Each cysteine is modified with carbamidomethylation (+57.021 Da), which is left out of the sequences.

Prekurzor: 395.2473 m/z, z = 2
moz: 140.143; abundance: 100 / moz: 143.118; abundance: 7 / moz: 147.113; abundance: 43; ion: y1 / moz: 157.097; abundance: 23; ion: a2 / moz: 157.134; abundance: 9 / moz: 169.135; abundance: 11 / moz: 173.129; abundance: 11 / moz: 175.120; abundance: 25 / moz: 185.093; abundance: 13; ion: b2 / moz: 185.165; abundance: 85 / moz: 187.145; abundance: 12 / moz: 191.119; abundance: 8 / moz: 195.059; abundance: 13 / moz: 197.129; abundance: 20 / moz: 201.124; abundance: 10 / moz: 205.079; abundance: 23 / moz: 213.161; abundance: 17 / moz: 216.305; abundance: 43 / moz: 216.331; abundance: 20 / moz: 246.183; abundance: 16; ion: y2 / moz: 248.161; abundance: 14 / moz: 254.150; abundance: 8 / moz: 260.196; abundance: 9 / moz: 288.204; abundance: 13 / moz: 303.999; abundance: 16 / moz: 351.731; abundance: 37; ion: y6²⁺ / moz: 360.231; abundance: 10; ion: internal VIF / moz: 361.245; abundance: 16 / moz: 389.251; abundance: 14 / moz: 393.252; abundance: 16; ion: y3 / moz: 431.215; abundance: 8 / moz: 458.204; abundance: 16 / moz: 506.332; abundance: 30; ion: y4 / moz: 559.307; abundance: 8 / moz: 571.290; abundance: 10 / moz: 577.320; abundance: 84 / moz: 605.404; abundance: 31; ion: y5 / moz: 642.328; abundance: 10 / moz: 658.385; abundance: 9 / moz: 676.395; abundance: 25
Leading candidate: SPVIFVK 99%
Modifications: none
Bond coverage: 6 of 6
Precursor neutral mass: 788.480 Da
Stretches of unproven order: none

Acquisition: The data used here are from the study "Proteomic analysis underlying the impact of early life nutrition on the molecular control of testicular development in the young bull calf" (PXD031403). Sampled organism(s): Bos taurus. Recorded for this sample: material: testes parenchyma. The enzyme used for digestion was trypsin. The fragmentation method was HCD, and the measurements were made on Q Exactive.